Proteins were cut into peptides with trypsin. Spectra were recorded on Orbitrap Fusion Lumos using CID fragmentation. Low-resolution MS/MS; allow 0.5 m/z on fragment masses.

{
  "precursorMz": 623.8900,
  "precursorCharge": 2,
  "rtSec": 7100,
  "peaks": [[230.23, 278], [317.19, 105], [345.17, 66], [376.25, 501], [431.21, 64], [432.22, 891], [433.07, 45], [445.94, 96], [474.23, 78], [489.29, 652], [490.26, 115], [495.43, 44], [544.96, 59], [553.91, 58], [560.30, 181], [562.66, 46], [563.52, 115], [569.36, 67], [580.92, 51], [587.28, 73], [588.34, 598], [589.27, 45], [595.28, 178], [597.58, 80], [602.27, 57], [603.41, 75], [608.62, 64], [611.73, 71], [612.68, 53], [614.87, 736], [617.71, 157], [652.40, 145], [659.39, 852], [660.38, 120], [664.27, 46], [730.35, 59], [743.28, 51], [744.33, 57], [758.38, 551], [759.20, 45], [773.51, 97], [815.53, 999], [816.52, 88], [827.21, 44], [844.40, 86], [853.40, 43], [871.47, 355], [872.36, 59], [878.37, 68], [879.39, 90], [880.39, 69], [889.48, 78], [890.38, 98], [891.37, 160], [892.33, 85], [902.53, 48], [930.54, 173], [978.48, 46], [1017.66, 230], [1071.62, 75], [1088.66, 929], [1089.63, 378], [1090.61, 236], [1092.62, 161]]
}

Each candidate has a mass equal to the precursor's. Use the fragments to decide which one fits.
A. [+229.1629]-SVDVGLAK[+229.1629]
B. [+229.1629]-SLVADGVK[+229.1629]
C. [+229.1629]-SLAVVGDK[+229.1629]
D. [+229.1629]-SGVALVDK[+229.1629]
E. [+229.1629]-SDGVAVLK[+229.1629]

E
b and y ion matches: 6 for A, 4 for B, 4 for C, 4 for D and 10 for E.

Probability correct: 99%
Fragment annotation: b1 317.19 | y1 376.25 | b2 432.22 | b2 isotope 433.07 | y2 489.29 | y2 isotope 490.26 | a4 560.30 | y3 or b4 588.34 | prec-H2O++ 614.87 | y4 659.39 | y4 isotope 660.38 | b6 or y5 758.38 | y6 815.53 | y6 isotope 816.52 | b7-H2O 853.40 | b7 871.47 | b7 isotope 872.36 | y7 930.54